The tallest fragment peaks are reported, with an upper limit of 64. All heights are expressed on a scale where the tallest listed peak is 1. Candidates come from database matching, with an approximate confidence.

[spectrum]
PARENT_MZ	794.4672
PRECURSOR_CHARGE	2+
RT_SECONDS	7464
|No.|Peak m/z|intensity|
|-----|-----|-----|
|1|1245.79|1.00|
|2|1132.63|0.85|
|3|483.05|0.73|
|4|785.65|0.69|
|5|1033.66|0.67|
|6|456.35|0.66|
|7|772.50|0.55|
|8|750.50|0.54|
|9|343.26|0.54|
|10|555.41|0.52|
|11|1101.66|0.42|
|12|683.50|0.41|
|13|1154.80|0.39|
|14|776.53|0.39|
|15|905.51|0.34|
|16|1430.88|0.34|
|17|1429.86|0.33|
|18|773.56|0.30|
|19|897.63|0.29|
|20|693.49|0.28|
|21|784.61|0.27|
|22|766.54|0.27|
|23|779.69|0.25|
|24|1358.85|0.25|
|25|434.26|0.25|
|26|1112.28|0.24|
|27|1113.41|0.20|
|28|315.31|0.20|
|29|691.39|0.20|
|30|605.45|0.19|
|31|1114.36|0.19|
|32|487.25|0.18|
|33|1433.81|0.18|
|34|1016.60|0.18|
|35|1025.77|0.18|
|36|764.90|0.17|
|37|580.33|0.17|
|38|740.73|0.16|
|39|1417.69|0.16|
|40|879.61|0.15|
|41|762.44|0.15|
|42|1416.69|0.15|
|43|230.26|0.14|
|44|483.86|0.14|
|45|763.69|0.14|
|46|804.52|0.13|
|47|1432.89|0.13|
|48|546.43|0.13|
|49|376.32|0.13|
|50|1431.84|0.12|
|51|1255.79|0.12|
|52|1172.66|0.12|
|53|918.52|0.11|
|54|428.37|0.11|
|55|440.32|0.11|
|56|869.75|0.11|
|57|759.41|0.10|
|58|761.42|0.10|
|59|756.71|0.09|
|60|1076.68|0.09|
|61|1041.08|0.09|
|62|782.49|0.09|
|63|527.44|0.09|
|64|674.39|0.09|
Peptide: (+229.16)-LLVQTIQETTGR
Estimated probability: 0.99
Calculated monoisotopic mass: 1586.9195 Da; Precursor mass error: +0.2 ppm; Matched intensity: 49%; Order not fixed by the main ion series: T10-R12
Fragment assignments: y11 (1245.79), y10 (1132.63), precursor-18^2+ (785.65), y9 (1033.66), b2 (456.35), b1 (343.26), b3 (555.41), b4 (683.50), b8 (1154.80), y8 (905.51), b6 (897.63), b5 (784.61), b5-18 (766.54), y4 (434.26), a1 (315.31), y6 (691.39), b7 (1025.77), b6-18 (879.61), y7 (804.52), b9 (1255.79), a2 (428.37), a3 (527.44), y6-17 (674.39)

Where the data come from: The sample material stems from Homo sapiens. Experimental condition: run type: fraction series; strain: Jurkat; material: cells; health: T-cell acute lymphoblastic leukemia cell line; time: 4 hours; tmt channels: vehicle (DMSO) x3, ALV1 1 µM, ALV2 1 µM; fraction: 15. Digestion: trypsin. Instrument: Orbitrap Fusion Lumos, CID. MS2 resolution: low (0.5 m/z tolerance).